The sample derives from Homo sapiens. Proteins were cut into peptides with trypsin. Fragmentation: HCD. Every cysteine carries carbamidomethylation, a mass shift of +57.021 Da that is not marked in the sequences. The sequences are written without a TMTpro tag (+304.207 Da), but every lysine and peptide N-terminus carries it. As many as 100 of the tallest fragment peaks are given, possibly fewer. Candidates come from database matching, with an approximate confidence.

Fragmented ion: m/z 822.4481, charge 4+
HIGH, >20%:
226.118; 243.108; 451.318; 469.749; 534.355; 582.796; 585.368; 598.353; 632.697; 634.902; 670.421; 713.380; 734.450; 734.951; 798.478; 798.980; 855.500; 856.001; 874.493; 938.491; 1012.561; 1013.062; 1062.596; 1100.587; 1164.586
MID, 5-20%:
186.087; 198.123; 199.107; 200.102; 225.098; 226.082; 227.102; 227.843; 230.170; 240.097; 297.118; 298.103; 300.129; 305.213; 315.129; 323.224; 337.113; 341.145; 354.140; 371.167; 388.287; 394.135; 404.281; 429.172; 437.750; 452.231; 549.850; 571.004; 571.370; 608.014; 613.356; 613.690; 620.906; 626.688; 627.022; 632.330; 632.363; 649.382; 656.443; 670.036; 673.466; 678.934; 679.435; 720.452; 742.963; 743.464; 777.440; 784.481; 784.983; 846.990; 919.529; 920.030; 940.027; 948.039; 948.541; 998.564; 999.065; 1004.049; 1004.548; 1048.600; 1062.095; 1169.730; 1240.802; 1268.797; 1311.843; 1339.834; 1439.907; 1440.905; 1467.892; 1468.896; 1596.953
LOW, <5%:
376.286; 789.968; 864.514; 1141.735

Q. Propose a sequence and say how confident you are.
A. VLRPQVTAVAQQNQGEVPEPQDM[Oxidation]K
Confidence in the match: 99%

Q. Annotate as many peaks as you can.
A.
  186.087 int. QG
  198.123 int. PQ-CO
  199.107 int. PE-CO
  200.102 int. AQ
  226.118 int. PQ
  227.102 int. PE
  243.108 int. QN
  297.118 int. QGE-H2O
  300.129 int. NQG
  305.213 intact tag
  315.129 int. QGE
  341.145 int. PQD
  371.167 int. QQN
  376.286 a1
  404.281 b1
  429.172 int. NQGE
  437.750 y5-CH4SO++
  451.318 y1
  469.749 y5++
  534.355 y2-CH4SO
  549.850 b7++
  582.796 y7++
  585.368 b8++
  598.353 y2
  632.330 y8++
  634.902 b9++
  649.382 y3-CH4SO
  656.443 b3-NH3
  670.421 b10++
  673.466 b3
  713.380 y3
  734.450 b11++
  734.951 b11++ isotope
  777.440 y4-CH4SO
  789.968 b12-NH3++
  798.478 b12++
  798.980 b12++ isotope
  846.990 b13-NH3++
  855.500 b13++
  856.001 b13++ isotope
  874.493 y5-CH4SO
  919.529 b14++
  920.030 b14++ isotope
  938.491 y5
  948.039 b15++
  948.541 b15++ isotope
  1004.049 b16-NH3++
  1004.548 b16-NH3++ isotope
  1012.561 b16++
  1013.062 b16++ isotope
  1062.095 b17++
  1100.587 y7-CH4SO
  1141.735 a8
  1164.586 y7
  1169.730 b8
  1240.802 a9
  1268.797 b9
  1311.843 a10
  1339.834 b10
  1467.892 b11
  1468.896 b11 isotope

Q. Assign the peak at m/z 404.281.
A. Assignment for m/z 404.281: b1, i.e. the first residue (V), charge 1+.

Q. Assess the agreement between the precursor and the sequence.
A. Error in ppm: -0.1 (calculated m/z 822.4482).

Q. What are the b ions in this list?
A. b1, b3, b7, b8, b9, b10, b11, b12, b13, b14, b15, b16 and b17.